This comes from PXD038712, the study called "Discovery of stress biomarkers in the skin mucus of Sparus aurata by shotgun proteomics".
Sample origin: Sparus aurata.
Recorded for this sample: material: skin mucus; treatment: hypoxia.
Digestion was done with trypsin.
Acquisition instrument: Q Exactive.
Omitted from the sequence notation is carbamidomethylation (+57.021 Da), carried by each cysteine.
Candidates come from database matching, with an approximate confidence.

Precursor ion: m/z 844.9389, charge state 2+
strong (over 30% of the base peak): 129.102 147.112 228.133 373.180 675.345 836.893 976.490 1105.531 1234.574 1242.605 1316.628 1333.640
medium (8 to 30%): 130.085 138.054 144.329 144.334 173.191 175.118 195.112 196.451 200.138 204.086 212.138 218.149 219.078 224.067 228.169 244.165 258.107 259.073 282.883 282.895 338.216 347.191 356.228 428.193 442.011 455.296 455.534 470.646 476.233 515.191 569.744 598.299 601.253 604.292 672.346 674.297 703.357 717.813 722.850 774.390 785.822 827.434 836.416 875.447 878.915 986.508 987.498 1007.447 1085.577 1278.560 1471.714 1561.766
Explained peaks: 147.112 y1 +K, 218.149 y2 +A, 347.191 y3 +E, 476.233 y4 +E, 604.292 y5 +Q, 703.357 y6 +V, 774.390 y7 +A, 875.447 y8 +T, 976.490 y9 +T, 1105.531 y10 +E, 1234.574 y11 +E, 1333.640 y12 +V, 228.169 b2 +KV, 356.228 b3 +Q, 455.296 b4 +V, 986.508 b9, 1085.577 b10 +V, 1471.714 b13 +QEE, 129.102 y1-18, 130.085 y1-17, 200.138 y2-18, 1316.628 y12-17, 338.216 b3-18, 836.416 precursor-17(2+)
Proposed peptide: KVQVEETTAVQEEAK - confident
Modifications: none | Formula: C71H121N19O28 | Calculated mass: 1687.8628 Da | Precursor mass error: +0.2 ppm | Share of listed intensity explained: 46% | Bond coverage: 13 of 14 | Species: Sparus aurata | Measured neutral mass: 1687.863 Da | Order taken from the database: K1-V2